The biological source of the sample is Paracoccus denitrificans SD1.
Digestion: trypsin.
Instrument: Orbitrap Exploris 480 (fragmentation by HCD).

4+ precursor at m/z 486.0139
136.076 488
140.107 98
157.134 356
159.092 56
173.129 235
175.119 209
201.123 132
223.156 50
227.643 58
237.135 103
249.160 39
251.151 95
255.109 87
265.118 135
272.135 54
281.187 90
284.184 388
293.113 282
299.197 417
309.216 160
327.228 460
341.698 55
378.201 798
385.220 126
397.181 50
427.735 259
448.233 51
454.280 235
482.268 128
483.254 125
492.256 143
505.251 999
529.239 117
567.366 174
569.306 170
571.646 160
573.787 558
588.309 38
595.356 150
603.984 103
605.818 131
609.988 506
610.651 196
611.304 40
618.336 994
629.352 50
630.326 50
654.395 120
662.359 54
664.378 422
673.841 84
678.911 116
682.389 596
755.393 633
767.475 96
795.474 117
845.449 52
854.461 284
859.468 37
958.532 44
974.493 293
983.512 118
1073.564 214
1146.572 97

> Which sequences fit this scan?
IDRPISIYEVHLGSWR
Match probability: 0.99

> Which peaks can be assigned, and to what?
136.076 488 immonium Y
140.107 98 ?
157.134 356 ?
159.092 56 immonium W
173.129 235 ?
175.119 209 y(1)
201.123 132 a(2)
223.156 50 HL-CO internal
227.643 58 ?
237.135 103 VH internal
249.160 39 ?
251.151 95 HL internal
255.109 87 ?
265.118 135 YE-CO internal
272.135 54 DR internal
281.187 90 ?
284.184 388 ?
293.113 282 YE internal
299.197 417 ?
309.216 160 ?
327.228 460 ?
341.698 55 b(6)^2
378.201 798 y(6)^2
385.220 126 b(3)
397.181 50 ?
427.735 259 y(7)^2
448.233 51 y(3)
454.280 235 a(4)
482.268 128 b(4)
483.254 125 y(8)-H2O^2
492.256 143 y(8)^2
505.251 999 y(4)
529.239 117 YEVH internal
567.366 174 ?
569.306 170 ?
571.646 160 y(14)^3
573.787 558 y(9)^2
588.309 38 ?
595.356 150 b(5)
603.984 103 ?
605.818 131 ?
609.988 506 y(15)^3
610.651 196 ?
611.304 40 ?
618.336 994 y(5)
629.352 50 ?
630.326 50 y(10)^2
654.395 120 a(6)
662.359 54 b(11)^2
664.378 422 b(6)-H2O
673.841 84 y(11)^2
678.911 116 ?
682.389 596 b(6)
755.393 633 y(6)
767.475 96 a(7)
795.474 117 b(7)
845.449 52 ?
854.461 284 y(7)
859.468 37 ?
958.532 44 b(8)
974.493 293 ?
983.512 118 y(8)
1073.564 214 ?
1146.572 97 y(9)

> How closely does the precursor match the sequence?
The mass error is -0.2 ppm, as the calculated m/z is 486.0140.